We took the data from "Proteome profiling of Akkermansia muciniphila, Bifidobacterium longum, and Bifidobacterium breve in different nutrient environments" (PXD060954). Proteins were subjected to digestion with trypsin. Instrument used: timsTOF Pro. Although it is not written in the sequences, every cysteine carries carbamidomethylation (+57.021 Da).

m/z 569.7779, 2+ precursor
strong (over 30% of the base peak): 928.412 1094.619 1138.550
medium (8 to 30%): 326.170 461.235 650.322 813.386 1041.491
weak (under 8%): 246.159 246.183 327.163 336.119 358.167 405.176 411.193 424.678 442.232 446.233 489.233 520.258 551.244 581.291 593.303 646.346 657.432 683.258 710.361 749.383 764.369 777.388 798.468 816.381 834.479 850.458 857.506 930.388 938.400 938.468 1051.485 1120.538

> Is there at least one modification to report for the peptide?
No, nothing to report.

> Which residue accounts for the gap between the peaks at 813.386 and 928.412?
That is a gap of 115.026, so it matches aspartate (D) (residue mass 115.027).

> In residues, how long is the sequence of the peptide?
The peptide is 10 residues long.

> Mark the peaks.
446.23,y4
593.30,y5
650.32,y6
813.39,y7
928.41,y8
1041.49,y9
326.17,b3
489.23,b4
358.17,y3-17
461.24,a4
1138.55,precursor
336.12,internal-DYG
405.18,internal-GFAE

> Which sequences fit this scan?
PIDYGFAEAR - near certain

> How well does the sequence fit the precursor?
The calculated m/z equals 569.7800; accordingly, the error equals -3.7 ppm.

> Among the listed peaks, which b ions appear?
b3 and b4.

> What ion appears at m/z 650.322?
You are looking at y6 at m/z 650.322, which corresponds to the last 6 residues (GFAEAR), charge 1+.